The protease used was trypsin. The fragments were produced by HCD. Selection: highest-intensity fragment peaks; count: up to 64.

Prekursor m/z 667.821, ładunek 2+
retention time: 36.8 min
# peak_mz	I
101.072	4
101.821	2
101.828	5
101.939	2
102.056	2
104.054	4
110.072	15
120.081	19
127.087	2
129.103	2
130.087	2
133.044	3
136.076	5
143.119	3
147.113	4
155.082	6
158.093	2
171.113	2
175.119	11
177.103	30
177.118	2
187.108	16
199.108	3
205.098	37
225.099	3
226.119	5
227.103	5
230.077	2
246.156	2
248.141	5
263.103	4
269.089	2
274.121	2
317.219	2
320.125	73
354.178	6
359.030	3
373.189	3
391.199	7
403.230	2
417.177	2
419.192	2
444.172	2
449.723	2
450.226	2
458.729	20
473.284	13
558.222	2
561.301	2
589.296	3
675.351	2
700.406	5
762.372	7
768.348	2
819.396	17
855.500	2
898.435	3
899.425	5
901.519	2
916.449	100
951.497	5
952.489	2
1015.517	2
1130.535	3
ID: GFDVPGSSDNLAR, probability 0.99
PTMs: none
Molecular formula: C56H87N17O21
Calculated monoisotopic mass: 1333.6262 Da
Intensity explained: 72%
Measured neutral mass: 1333.627 Da
Order taken from the database: G1-F2, S7-D9, N10-L11
Labelled peaks:
175.119  y1
246.156  y2
473.284  y4
762.372  y7
819.396  y8
916.449  y9
458.729  y9++
1015.517  y10
1130.535  y11
205.098  b2
320.125  b3
419.192  b4
158.093  y1-NH3
898.435  y9-H2O
899.425  y9-NH3
449.723  y9-H2O++
177.103  a2
391.199  a4
127.087  int. PG-CO
155.082  int. PG
230.077  int. DN
263.103  int. FD
444.172  int. PGSSD
120.081  immonium F